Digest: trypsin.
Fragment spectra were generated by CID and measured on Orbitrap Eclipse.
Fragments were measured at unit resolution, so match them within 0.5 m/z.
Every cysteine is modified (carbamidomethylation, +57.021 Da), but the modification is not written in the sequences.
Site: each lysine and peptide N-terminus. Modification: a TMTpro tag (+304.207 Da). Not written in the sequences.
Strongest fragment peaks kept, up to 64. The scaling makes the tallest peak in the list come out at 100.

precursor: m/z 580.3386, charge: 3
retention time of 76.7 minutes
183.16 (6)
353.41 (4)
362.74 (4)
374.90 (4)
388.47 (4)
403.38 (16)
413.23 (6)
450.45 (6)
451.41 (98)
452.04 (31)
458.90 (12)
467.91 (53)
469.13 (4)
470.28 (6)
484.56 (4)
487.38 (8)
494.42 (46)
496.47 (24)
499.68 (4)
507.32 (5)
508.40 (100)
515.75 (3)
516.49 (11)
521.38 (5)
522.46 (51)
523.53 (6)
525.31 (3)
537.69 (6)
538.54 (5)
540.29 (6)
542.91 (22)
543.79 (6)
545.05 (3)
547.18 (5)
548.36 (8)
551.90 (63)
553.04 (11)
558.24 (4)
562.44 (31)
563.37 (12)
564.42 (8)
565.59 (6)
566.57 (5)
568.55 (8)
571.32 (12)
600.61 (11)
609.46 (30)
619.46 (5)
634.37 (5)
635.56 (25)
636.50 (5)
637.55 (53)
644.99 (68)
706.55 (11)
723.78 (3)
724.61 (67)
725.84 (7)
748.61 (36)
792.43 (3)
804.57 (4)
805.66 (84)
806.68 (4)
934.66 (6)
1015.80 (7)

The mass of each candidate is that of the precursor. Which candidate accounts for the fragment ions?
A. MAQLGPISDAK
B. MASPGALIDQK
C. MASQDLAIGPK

Candidate A. Totals of matched b and y ions: 14 for A, 5 for B and 4 for C.

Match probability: 99%
Peak assignments:
- y1, 451.41
- y2, 522.46
- y3, 637.55
- y4, 724.61
- y6, 934.66
- y6++, 467.91
- y7++, 496.47
- b3, 635.56
- b4, 748.61
- b5, 805.66
- b5++, 403.38
- b6++, 452.04
- b7, 1015.80
- b7++, 508.40
- b8++, 551.90
- b9++, 609.46
- b10++, 644.99
- y4-H2O, 706.55
- y6-H2O++, 458.90
- b8-H2O++, 542.91
- b9-H2O++, 600.61
- y2 iso1, 523.53
- b3 iso1, 636.50
- b5 iso1, 806.68